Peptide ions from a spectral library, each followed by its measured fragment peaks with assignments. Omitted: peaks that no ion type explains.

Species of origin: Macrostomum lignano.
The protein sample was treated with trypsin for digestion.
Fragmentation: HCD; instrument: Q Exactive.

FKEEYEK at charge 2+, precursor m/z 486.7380
102.056	6 [imm. E]
120.081	48 [imm. F]
129.103	100 [y1-H2O]
130.087	13 [y1-NH3]
136.076	15 [imm. Y]
147.113	20 [y1]
231.098	1 [int. EE-CO]
258.145	8 [y2-H2O]
259.093	7 [int. EE]
276.156	5 [y2]
276.171	5 [b2]
293.114	5 [int. EY]
404.146	3 [int. EEY-H2O]
404.691	4 [y6-NH3^2+]
405.215	1 [b3]
413.205	3 [y6^2+]
422.156	2 [int. EEY]
439.219	10 [y3]
550.251	3 [y4-H2O]
568.263	5 [y4]
679.295	9 [y5-H2O]
825.402	10 [y6]
ID confidence: 0.99

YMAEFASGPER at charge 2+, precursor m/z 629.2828
102.055	5 [imm. E]
104.053	8 [imm. M]
112.087	2 [imm. R-NH3]
120.081	17 [imm. F]
136.076	66 [imm. Y]
155.081	5 [int. GP]
158.092	4 [y1-NH3]
159.077	3 [int. AS]
173.092	6 [int. AE-CO]
175.090	5 [int. MA-CO]
175.119	26 [y1]
199.108	2 [int. PE-CO]
201.087	13 [int. AE]
203.085	6 [int. MA]
216.098	6 [int. ASG]
219.113	100 [int. FA]
227.103	3 [int. PE]
267.116	92 [a2]
273.135	5 [y5^2+]
287.135	4 [y2-NH3]
295.111	41 [b2]
332.127	5 [int. MAE]
348.156	7 [int. AEF]
366.149	16 [b3]
384.188	7 [y3-NH3]
401.214	6 [y3]
441.208	8 [y4-NH3]
458.236	16 [y4]
495.188	2 [b4]
528.238	4 [y5-NH3]
545.269	32 [y5]
616.305	35 [y6]
763.375	53 [y7]
874.404	2 [y8-H2O]
892.417	29 [y8]
963.454	85 [y9]
1094.493	11 [y10]
ID confidence: 0.99

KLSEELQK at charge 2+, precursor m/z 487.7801
101.071	8 [imm. Q]
101.108	2 [a1]
102.055	7 [imm. E]
129.103	100 [y1-H2O]
130.087	14 [y1-NH3]
147.113	19 [y1]
224.177	2 [b2-H2O]
225.160	2 [b2-NH3]
242.187	3 [b2]
257.161	7 [y2-H2O]
258.146	14 [y2-NH3]
275.172	6 [y2]
346.125	13 [int. SEE]
388.255	6 [y3]
459.209	8 [int. LSEE]
517.298	3 [y4]
587.304	6 [b5]
700.391	3 [b6]
733.379	35 [y6]
846.458	18 [y7]
ID confidence: 0.99

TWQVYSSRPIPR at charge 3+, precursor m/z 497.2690
101.071	12 [imm. Q]
112.087	5 [imm. R-NH3]
136.076	21 [imm. Y]
158.092	2 [y1-NH3]
175.119	17 [y1]
200.139	16 [int. QV-CO]
228.134	6 [int. QV]
255.145	10 [y2-NH3]
260.139	53 [a2]
270.124	2 [b2-H2O]
272.171	10 [y2]
288.134	19 [b2]
315.145	2 [int. WQ]
363.223	3 [y6^2+]
406.740	7 [y7^2+]
416.193	2 [b3]
479.760	2 [y8-NH3^2+]
482.308	14 [y4]
488.272	21 [y8^2+]
537.806	38 [y9^2+]
592.830	13 [y10-H2O^2+]
593.323	29 [y10-NH3^2+]
601.835	100 [y10^2+]
694.875	8 [y11^2+]
708.414	4 [y6-NH3]
795.446	9 [y7-NH3]
958.510	11 [y8-NH3]
975.535	2 [y8]
1057.580	2 [y9-NH3]
ID confidence: 0.99

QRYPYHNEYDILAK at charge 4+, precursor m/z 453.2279
101.108	2 [imm. K]
102.055	4 [imm. E]
110.072	43 [imm. H]
129.102	54 [y1-H2O]
130.086	43 [y1-NH3]
136.076	100 [imm. Y]
147.113	58 [y1]
157.133	9 [int. LA-CO]
166.121	5 [y3^2+]
185.129	4 [int. LA]
199.181	5 [int. IL-CO]
200.140	12 [y2-H2O]
201.123	18 [y2-NH3]
216.098	3 [int. NE-CO]
218.150	68 [y2]
226.082	4 [int. NE-H2O]
227.175	4 [int. IL]
229.118	6 [int. DI]
244.093	6 [int. NE]
252.109	6 [int. HN]
268.141	11 [b2-NH3]
285.166	9 [b2]
331.234	47 [y3]
342.202	3 [int. DIL]
414.695	4 [b6-NH3^2+]
423.206	13 [b6^2+]
444.318	12 [y4]
448.230	5 [b3]
471.715	11 [b7-NH3^2+]
480.228	23 [b7^2+]
535.744	5 [b8-H2O^2+]
536.237	10 [b8-NH3^2+]
544.749	27 [b8^2+]
559.346	8 [y5]
617.767	4 [b9-NH3^2+]
674.789	4 [b10-H2O^2+]
675.283	14 [b10-NH3^2+]
680.353	4 [a5]
683.794	12 [b10^2+]
691.320	5 [b5-NH3]
708.347	10 [b5]
845.403	5 [b6]
ID confidence: 0.99